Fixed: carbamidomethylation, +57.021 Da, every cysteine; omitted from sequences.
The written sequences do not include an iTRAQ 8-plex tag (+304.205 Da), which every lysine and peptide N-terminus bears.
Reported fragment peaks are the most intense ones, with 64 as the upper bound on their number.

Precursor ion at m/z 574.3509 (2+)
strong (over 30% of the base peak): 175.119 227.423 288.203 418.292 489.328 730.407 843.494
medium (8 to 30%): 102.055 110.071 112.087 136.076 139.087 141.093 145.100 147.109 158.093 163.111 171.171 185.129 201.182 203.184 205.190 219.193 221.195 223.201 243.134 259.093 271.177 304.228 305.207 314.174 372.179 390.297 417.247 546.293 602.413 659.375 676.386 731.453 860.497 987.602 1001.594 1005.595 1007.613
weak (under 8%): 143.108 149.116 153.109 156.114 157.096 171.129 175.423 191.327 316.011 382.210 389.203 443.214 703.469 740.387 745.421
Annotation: y2+ 288.203 | y1+ 175.119 | b1+ 418.292 | y6+ 730.407 | b2+ 489.328 | y3+ 417.247 | y1-NH3+ 158.093 | b4+ 731.453 | y5+ 659.375 | y2-NH3+ 271.177 | y4+ 546.293 | imm E 102.055 | AI internal 185.129 | b5+ 860.497 | IE internal 243.134 | b3+ 602.413 | a1+ 390.297 | imm R-NH3 112.087 | EE internal 259.093 | AIEE internal 443.214
ID: IAIEEIR (prob. 0.50) / LALEELR (prob. 0.50)
I/L variants: identical fragment masses.
Observed mass: 1146.687 Da

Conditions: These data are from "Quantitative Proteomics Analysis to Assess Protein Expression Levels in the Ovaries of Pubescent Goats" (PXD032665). Taxon: Capra hircus. The digest was prepared with trypsin. Acquisition was done on Q Exactive HF.